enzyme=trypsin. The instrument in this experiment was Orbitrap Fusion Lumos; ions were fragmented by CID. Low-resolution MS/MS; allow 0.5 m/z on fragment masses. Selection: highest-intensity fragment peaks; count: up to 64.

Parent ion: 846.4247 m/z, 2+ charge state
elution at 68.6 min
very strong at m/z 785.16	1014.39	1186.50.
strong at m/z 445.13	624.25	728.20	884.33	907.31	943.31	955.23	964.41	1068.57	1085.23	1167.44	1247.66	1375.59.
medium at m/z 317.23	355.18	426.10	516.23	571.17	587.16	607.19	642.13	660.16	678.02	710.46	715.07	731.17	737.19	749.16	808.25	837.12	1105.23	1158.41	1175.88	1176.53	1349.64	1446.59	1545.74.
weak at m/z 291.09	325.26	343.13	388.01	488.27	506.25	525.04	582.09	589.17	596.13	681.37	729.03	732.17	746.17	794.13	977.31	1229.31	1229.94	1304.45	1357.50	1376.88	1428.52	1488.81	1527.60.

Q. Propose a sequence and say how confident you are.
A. SLAAYTAAC(nem)QAAGAAVK
Match confidence: 0.99

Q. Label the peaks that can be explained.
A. 317.23 (y3), 325.26 (b4-H2O), 343.13 (b4), 388.01 (y4), 445.13 (y5), 488.27 (b5-H2O), 506.25 (b5), 516.23 (y6), 587.16 (y7), 589.17 (b6-H2O), 607.19 (b6), 660.16 (b7-H2O), 731.17 (b8-H2O), 732.17 (b8-H2O M+1), 746.17 (y15++), 749.16 (b8), 837.12 (prec-H2O++), 943.31 (y9), 977.31 (b9), 1014.39 (y10), 1085.23 (y11), 1105.23 (b10), 1158.41 (b11-H2O), 1176.53 (b11), 1186.50 (y12), 1229.31 (b12-H2O), 1247.66 (b12), 1304.45 (b13), 1349.64 (y13), 1357.50 (b14-H2O), 1375.59 (b14), 1428.52 (b15-H2O), 1446.59 (b15), 1527.60 (b16-H2O), 1545.74 (b16)